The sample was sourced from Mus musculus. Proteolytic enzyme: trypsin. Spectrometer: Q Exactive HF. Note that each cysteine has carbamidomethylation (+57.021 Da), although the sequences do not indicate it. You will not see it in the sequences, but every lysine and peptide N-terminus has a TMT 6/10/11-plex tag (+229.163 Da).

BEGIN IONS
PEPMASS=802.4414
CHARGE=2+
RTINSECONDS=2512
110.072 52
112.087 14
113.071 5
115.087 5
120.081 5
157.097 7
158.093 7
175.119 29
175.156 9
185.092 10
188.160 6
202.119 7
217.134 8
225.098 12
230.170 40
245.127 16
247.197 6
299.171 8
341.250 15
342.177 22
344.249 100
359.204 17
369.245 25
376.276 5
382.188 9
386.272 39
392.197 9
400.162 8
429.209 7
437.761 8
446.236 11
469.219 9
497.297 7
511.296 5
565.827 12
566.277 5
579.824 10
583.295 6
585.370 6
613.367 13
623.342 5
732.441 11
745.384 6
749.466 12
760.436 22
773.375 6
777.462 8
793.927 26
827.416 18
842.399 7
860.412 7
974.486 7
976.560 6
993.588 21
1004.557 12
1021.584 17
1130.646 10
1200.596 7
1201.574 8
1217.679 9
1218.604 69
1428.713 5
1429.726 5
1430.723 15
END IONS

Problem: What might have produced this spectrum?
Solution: RPFFPFHSPSR
ID confidence: confident

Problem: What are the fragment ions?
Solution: 110.07 [imm. H], 112.09 [imm. R-NH3], 120.08 [imm. F], 157.10 [int SP-CO], 158.09 [y1-NH3], 175.12 [y1], 185.09 [int SP], 225.10 [int HS], 230.17 [cleaved tag], 245.13 [y2-NH3], 342.18 [y3-NH3], 359.20 [y3], 382.19 [int PFH], 386.27 [b1], 392.20 [int PFF], 429.21 [y4-NH3], 437.76 [b5++], 446.24 [y4], 469.22 [int PFHS], 511.30 [b6++], 579.82 [b7++], 583.30 [y5], 613.37 [b3-NH3], 623.34 [b8++], 749.47 [a4], 760.44 [b4-NH3], 773.38 [int PFFPFH], 777.46 [b4], 793.93 [precursor-NH3++], 827.42 [y7], 974.49 [y8], 993.59 [a6], 1004.56 [b6-NH3], 1021.58 [b6], 1200.60 [y10-H2O], 1201.57 [y10-NH3], 1218.60 [y10]